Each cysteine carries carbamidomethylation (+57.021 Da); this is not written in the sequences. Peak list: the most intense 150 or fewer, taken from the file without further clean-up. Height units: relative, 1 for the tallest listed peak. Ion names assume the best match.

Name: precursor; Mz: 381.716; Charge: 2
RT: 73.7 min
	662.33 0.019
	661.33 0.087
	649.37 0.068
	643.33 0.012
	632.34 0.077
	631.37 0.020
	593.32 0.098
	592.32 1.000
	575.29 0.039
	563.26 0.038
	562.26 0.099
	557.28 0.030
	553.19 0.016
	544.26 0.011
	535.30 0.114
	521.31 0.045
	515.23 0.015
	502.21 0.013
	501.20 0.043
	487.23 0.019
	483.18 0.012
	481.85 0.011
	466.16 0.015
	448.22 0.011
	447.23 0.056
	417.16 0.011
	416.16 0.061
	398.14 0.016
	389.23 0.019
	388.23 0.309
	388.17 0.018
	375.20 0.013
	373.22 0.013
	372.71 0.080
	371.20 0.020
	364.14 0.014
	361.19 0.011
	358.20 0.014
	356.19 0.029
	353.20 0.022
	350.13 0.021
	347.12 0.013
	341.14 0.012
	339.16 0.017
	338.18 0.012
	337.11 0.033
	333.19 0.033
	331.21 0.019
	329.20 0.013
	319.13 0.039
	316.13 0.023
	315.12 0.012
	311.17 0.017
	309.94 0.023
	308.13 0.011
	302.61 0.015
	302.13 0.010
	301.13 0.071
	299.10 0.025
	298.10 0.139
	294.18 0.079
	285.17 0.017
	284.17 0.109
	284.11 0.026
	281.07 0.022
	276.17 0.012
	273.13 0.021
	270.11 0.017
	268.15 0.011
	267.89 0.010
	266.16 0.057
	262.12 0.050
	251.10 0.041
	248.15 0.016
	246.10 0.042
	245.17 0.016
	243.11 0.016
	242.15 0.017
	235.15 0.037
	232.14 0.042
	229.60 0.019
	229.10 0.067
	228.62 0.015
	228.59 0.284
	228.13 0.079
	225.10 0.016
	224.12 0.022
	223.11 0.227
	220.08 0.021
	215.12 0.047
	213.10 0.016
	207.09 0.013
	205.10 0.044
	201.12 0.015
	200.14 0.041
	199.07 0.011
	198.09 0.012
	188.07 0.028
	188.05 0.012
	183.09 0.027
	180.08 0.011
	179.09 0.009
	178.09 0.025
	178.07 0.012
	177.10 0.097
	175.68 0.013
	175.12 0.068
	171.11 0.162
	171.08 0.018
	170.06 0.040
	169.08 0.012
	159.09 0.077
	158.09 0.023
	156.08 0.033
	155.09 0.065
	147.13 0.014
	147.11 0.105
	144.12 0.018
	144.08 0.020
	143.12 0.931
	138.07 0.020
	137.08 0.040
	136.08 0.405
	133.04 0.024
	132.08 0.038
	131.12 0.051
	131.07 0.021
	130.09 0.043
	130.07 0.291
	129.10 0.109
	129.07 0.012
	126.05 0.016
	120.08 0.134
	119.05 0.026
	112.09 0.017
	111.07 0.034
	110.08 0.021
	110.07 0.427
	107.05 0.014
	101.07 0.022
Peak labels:
175.12,y1 +R
232.14,y2 +G
331.21,y3 +V
388.23,y4 +G
535.30,y5 +F
268.15,y5^2
592.32,y6 +G
171.11,b2 +GI
228.13,b3 +G
375.20,b4 +F
158.09,y1-NH3
215.12,y2-NH3
371.20,y4-NH3
575.29,y6-NH3
143.12,a2
200.14,a3
372.71,prec-H2O^2
177.10,GF-CO internal
205.10,GF internal
262.12,GFG internal
361.19,GFGV internal
112.09,imm R-NH3
120.08,imm F
144.12,a2 13C
389.23,y4 13C
593.32,y6 13C
Leading candidate: GIGFGVGR [confident]
Modified residues: none; Calculated monoisotopic mass: 761.4184 Da; Species: Saccharomyces cerevisiae

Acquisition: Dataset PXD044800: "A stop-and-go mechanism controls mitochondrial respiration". Sampled organism(s): Saccharomyces cerevisiae. Conditions of this sample: material: mitochondria. For digestion, trypsin was used. Source instrument: Orbitrap Exploris 480.